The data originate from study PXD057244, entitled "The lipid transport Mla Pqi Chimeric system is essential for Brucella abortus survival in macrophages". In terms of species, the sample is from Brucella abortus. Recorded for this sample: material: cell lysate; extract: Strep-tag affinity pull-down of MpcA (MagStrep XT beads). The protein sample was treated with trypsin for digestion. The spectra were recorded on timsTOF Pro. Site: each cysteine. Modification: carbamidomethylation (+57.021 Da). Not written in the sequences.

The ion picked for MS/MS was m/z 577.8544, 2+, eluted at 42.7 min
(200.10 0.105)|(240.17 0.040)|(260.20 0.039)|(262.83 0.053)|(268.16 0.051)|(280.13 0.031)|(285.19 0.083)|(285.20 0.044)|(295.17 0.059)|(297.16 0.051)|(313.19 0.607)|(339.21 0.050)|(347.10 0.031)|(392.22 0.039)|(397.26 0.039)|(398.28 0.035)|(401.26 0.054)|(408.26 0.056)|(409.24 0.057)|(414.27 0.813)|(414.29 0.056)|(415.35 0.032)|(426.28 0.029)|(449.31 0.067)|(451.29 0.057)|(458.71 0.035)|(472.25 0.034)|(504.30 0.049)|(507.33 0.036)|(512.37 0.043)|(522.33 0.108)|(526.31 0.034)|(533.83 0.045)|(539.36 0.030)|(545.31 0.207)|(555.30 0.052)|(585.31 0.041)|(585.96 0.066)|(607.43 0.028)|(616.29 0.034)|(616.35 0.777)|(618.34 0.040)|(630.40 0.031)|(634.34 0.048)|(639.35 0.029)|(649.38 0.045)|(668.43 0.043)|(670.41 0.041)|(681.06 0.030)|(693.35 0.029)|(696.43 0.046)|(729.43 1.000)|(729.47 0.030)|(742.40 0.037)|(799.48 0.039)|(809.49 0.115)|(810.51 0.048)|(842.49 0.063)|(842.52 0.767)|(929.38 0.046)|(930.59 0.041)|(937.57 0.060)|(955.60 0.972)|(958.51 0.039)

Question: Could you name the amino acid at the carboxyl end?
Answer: Lysine (K)

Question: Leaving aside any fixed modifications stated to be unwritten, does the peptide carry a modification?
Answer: None to report.

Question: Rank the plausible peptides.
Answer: AQLLLAMPGLK (99%)

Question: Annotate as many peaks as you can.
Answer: 260.20 = y2, 414.27 = y4, 545.31 = y5, 616.35 = y6, 729.43 = y7, 842.52 = y8, 955.60 = y9, 200.10 = b2, 313.19 = b3, 539.36 = b5, 295.17 = b3-H2O, 408.26 = b4-H2O, 409.24 = b4-NH3, 522.33 = b5-NH3, 285.19 = a3, 268.16 = int. PGL

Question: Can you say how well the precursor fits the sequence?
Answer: Error in ppm: +4.3 (calculated m/z 577.8519).

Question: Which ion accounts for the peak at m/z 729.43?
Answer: Identity of m/z 729.43: y7 - the last 7 residues (LAMPGLK), charge 1+.

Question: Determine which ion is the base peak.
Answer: That peak, m/z 729.43, is y7: the last 7 residues (LAMPGLK), charge 1+.

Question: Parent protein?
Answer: Glutamate--tRNA ligase 2 (gltX2, Q57CZ2), residues 349 to 359.